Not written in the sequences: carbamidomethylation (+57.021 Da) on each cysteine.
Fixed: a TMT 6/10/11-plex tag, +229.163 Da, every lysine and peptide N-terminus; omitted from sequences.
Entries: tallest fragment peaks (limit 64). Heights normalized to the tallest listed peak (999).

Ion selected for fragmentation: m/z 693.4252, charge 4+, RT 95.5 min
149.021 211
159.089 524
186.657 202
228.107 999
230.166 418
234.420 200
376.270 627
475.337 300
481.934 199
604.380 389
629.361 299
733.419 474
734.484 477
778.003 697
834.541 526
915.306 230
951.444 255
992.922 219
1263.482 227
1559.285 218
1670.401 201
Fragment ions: {"y1": 376.270, "y2": 475.337, "y3": 604.380, "y4": 733.419, "b7²⁺": 734.484, "b8²⁺": 778.003, "b9²⁺": 834.541, "immonium W": 159.089, "intact tag": 230.166}
Candidate peptides:
1. KIKPVVDSLWALEEVK: 0.90
PTMs: only the fixed ones
Elemental formula: C119[13C]16H224N24[15N]4O32
Explained intensity: 56%
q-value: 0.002
Precursor neutral mass: 2769.672 Da
Residues the ladder does not order: K1-D7, W10-L12

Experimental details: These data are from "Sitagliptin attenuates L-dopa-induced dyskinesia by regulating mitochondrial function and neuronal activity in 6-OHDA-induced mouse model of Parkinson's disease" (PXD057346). Material from Mus musculus was analysed. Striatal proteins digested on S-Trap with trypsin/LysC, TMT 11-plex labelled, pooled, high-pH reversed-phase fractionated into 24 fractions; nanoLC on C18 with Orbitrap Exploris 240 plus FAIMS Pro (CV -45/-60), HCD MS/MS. Protein digestion was performed with trypsin. The peptide ions were fragmented by HCD; the mass spectrometer was Orbitrap Exploris 240.